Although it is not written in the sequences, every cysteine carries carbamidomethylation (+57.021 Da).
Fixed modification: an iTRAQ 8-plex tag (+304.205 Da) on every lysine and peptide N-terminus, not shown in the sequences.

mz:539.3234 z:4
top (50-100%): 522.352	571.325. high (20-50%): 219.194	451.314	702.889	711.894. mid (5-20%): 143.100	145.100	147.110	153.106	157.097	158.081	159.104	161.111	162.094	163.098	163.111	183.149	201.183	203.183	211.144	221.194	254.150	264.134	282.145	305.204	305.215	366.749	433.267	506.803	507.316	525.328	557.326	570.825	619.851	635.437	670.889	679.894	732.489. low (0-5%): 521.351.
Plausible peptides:
1. QM[Oxidation]KEPPSPLAK: 0.99
PTMs: oxidation on M2; Elemental formula: C75[13C]21H164N23[15N]3O26S; Precursor mass error: -0.1 ppm; Share of listed intensity explained: 66%; Backbone bonds with an ion: 8 of 10
Peak assignments: y_1+ 451.314; y_2+ 522.352; y_3+ 635.437; y_4+ 732.489; y_4++ 366.749; y_7++ 507.316; b_1+ 433.267; b_3++ 506.803; b_4++ 571.325; b_5++ 619.851; b_7++ 711.894; b_7-H2O++ 702.889; int. PL-CO 183.149; int. PL 211.144; int. PPS-H2O 264.134; int. PPS 282.145; tag ion 305.215

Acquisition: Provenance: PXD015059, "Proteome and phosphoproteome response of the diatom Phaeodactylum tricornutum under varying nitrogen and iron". Source organism: Phaeodactylum tricornutum. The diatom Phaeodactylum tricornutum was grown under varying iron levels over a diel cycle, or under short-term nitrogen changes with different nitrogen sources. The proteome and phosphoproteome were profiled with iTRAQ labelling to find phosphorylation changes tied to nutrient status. Recorded for this sample: material: cells; fraction: fraction 3. Spectra were acquired on LTQ Orbitrap Velos.